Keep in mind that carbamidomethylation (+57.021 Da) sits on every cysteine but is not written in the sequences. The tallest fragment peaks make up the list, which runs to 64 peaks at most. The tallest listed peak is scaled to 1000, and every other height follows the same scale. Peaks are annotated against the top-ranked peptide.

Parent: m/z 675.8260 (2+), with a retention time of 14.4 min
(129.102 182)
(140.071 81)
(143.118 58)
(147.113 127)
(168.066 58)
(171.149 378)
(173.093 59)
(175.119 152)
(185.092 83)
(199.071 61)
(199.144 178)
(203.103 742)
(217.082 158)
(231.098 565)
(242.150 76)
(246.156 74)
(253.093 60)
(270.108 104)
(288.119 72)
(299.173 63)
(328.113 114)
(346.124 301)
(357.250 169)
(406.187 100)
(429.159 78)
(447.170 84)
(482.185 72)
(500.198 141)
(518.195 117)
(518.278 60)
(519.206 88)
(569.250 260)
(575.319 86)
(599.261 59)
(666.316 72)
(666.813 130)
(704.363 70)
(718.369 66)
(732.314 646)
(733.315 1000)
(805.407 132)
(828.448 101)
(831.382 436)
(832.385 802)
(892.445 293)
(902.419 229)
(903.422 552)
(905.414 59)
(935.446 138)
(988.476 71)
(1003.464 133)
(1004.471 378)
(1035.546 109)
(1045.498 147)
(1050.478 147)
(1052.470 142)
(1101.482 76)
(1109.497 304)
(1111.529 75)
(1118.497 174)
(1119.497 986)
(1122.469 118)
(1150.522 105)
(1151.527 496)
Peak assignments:
  147.113 y1 +K
  357.250 y3 +PI
  575.319 y5 +AM[Oxidation]
  704.363 y6 +E
  805.407 y7 +T
  892.445 y8 +S
  1052.470 y9 +C
  1109.497 y10 +G
  242.150 b3 +AGL
  299.173 b4 +G
  129.102 y1-H2O
  828.448 y8-CH4SO
  988.476 y9-CH4SO
  1045.498 y10-CH4SO
  666.813 prec-H2O(2+)
Peptide: AGLGCSTEAM[Oxidation]PIK (0.90)
Modified residues: oxidation on M10
Chemical formula: C55H95N15O20S2
Mass error: +4.1 ppm
Share of listed intensity explained: 16%
Backbone bonds with an ion: 8 of 12
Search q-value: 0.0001
Order not shown by the fragments: A1-L3, A9-M10, P11-I12
Another precursor seems to contribute: TEDTAVYYCAR (2+, m/z 674.80): y1 175.119, b2 231.098, y2 246.156, b3 346.124, y3 406.187, b4 447.170, y4 569.250, y5 732.314, y6 831.382, y7 902.419, y8 1003.464, y9 1118.497

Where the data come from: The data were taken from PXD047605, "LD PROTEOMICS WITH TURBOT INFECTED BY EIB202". The sample was sourced from Scophthalmus maximus. Conditions of this sample: material: liver lipid droplets; time: 48 hours post-injection; treatment: PBS injection (control). Peptides were generated by digestion with trypsin. Run on Q Exactive HF, fragmented with HCD.